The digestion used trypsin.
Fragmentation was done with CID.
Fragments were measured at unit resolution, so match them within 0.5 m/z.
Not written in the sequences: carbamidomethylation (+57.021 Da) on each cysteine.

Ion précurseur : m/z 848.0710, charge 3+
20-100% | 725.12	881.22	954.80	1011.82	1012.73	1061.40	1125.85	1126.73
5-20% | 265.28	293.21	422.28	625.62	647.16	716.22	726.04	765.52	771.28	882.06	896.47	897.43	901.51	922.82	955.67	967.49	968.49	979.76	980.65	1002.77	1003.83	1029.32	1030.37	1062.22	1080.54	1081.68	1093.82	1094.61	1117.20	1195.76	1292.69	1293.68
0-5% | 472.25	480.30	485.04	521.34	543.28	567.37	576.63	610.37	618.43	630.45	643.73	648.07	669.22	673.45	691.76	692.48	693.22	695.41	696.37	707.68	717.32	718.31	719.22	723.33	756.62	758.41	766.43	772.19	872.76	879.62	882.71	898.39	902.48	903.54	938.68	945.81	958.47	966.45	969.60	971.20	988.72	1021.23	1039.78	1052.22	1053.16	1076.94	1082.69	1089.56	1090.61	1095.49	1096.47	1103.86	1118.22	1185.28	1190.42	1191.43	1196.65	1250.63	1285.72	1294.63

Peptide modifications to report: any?
Yes. On the peptide: oxidation on M6.

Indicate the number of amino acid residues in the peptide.
Residues: 21.

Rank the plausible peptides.
1. YEEVNM[+15.9949]ALQRPDIASNQTQYR	confident, 99%

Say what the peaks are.
y(4) (567.37); y(5) (695.41); y(7) (896.47); y(8) (967.49); y(9) (1080.54); y(11) (1292.69); y(12)^2 (725.12); y(15)^2 (881.22); y(16)^2 (954.80); y(17)^2 (1011.82); y(18)^2 (1061.40); y(19)^2 (1125.85); b(2) (293.21); b(3) (422.28); b(4) (521.34); b(8) (966.45); b(10) (1250.63); b(17)-18^2 (979.76); y(5)+i (696.37); y(7)+i (897.43); y(8)+i (968.49); y(9)+i (1081.68); y(11)+i (1293.68)